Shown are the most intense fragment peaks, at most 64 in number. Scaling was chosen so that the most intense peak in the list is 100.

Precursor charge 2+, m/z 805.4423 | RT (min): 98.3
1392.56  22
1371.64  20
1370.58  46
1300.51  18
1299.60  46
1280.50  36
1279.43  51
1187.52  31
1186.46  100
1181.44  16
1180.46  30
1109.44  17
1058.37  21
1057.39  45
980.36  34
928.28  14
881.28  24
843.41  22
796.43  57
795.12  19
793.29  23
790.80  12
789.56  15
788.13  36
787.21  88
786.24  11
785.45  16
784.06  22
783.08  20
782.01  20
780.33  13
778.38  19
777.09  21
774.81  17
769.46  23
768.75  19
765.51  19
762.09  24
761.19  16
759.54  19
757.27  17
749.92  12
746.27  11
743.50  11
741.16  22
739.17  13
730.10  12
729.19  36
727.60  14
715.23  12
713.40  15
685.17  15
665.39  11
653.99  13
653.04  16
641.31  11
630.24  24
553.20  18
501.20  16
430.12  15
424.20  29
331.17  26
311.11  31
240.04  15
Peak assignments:
mz,ion
331.17,y3 +LAK
430.12,y4 +V
501.20,y5 +A
630.24,y6 +E
729.19,y7 +V
928.28,y9 +QA
1057.39,y10 +E
1186.46,y11 +E
1299.60,y12 +L
1370.58,y13 +A
240.04,b2 +(+26)-NV
311.11,b3 +A
424.20,b4 +L
553.20,b5 +E
881.28,b8 +EQA
980.36,b9 +V
1109.44,b10 +E
1180.46,b11 +A
1279.43,b12 +V
1392.56,b13 +L
793.29,b7-NH3
796.43,parent-H2O++
730.10,y7 M+1
1058.37,y10 M+1
1181.44,b11 M+1
1187.52,y11 M+1
1280.50,b12 M+1
1300.51,y12 M+1
1371.64,y13 M+1
Potential peptides: {"(+26)-NVALEEQAVEAVLAK": 0.85, "something unlisted": 0.15}
PTMs: an acetaldehyde adduct on the N-terminus
Calculated mass: 1608.8723 Da
Error: -1.4 ppm
Share of listed intensity explained: 57%
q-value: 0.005
Observed mass: 1608.870 Da

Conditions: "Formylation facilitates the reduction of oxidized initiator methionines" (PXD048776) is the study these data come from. Organism(s): Escherichia coli. Sample conditions: method: C18 nanoLC, Orbitrap Fusion Lumos, positive mode, DDA CID. The protease used was trypsin. Fragment ions were generated by CID. Fragments were measured at unit resolution, so match them within 0.5 m/z.